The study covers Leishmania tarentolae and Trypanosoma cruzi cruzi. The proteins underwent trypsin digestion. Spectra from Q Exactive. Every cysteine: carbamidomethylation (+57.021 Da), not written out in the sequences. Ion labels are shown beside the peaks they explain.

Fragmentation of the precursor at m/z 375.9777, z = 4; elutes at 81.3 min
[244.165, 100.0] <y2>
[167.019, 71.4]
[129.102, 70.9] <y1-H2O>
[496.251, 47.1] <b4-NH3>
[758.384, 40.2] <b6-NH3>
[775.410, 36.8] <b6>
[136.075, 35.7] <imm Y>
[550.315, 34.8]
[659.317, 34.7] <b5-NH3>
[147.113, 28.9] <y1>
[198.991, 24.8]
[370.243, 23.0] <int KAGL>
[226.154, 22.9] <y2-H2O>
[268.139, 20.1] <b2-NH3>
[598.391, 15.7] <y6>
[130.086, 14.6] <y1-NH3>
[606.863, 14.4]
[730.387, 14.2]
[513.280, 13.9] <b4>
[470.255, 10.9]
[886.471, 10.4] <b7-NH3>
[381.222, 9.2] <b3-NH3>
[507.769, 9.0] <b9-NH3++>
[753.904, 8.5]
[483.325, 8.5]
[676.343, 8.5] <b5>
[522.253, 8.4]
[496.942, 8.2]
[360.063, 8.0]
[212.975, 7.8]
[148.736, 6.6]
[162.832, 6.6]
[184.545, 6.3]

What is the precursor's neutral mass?
1499.882 Da, the result of (m/z minus 1.00728) times 4.

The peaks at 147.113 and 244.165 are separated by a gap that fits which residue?
The separation is 97.052, consistent with proline (P) at residue mass 97.053.

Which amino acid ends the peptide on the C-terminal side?
It is lysine (K).

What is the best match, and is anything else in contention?
QRLDYVKAGLLPK
Match probability: 0.99
Lower-ranked matches: none

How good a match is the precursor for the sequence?
The calculated m/z comes out at 375.9779, for an error of -0.5 ppm.